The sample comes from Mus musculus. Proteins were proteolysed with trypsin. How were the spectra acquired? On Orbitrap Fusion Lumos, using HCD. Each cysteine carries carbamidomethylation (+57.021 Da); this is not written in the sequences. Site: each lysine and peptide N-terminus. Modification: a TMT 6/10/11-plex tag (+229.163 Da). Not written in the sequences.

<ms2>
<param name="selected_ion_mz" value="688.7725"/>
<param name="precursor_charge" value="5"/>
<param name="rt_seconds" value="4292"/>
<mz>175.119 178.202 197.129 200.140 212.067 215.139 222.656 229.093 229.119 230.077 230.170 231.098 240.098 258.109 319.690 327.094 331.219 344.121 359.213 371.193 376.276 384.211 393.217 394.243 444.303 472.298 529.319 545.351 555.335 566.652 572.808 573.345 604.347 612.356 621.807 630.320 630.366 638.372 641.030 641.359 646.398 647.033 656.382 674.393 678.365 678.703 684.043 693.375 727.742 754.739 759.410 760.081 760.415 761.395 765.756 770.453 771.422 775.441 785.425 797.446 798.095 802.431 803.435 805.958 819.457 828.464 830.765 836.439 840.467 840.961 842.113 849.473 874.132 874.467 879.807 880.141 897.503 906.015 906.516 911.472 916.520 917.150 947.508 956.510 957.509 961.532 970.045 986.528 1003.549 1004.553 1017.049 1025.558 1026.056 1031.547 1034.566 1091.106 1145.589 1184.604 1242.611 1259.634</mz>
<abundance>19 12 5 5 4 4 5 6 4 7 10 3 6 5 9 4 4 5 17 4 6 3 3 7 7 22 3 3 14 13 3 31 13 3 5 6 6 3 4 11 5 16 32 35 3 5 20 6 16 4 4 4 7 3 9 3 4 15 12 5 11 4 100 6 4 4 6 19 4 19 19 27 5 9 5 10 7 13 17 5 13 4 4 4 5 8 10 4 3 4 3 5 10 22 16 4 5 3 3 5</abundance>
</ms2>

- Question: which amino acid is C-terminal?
  Arginine (R).

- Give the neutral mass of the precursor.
  Subtract 1.00728 from the m/z and multiply the result by 5: 3438.826 Da.

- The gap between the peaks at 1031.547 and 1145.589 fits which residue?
  The gap comes to 114.042. The residue that fits is asparagine (N), residue mass 114.043.

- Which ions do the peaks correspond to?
  y1 (175.12), y2 (331.22), y3 (444.30), y3(2+) (222.66), y6(2+) (394.24), y8 (1003.55), y11(2+) (805.96), y12(2+) (849.47), y12(3+) (566.65), y13(2+) (906.02), y13(3+) (604.35), y14(2+) (970.05), y14(3+) (647.03), y15(2+) (1034.57), y16(2+) (1091.11), y16(3+) (727.74), y17(3+) (765.76), y19(3+) (842.11), y20(3+) (879.81), y22(3+) (956.51), b1 (359.21), b2 (472.30), b3 (573.35), b4 (674.39), b5 (803.44), b6 (916.52), b7 (1031.55), b8 (1145.59), b9 (1259.63), y6-NH3 (770.45), y8-NH3 (986.53), y11-NH3(2+) (797.45), y12-H2O(2+) (840.47), y12-NH3(2+) (840.96), y13-NH3(2+) (897.50), y14-NH3(2+) (961.53), y15-H2O(2+) (1025.56), y15-NH3(2+) (1026.06), b3-H2O (555.34), b4-H2O (656.38), b5-H2O (785.43), b9-NH3 (1242.61), a3 (545.35), a4 (646.40), a5 (775.44), internal LT-H2O (197.13), internal LT (215.14), internal NN (229.09), internal ID (229.12), internal DN (230.08), internal TE (231.10), internal EQ-H2O (240.10), internal EQ (258.11), internal DNN (344.12), internal IEQ (371.19), intact tag (230.17), y20(3+) M+1 (880.14), y13(2+) M+1 (906.52), y8 M+1 (1004.55)

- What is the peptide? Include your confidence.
  * ELTTEIDNNIEQISSYKSEITELRR [0.90]
* ELTTEIDNNIEQISSYKSEIETLRR [0.05]

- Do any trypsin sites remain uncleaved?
  Missed after K17 and R24; count 2.

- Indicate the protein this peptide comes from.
  Keratin, type I cytoskeletal 10 (KRT10, P13645, Homo sapiens), residues 346 to 370.

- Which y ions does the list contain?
  y1, y2, y3, y6, y8, y11, y12, y13, y14, y15, y16, y17, y19, y20 and y22.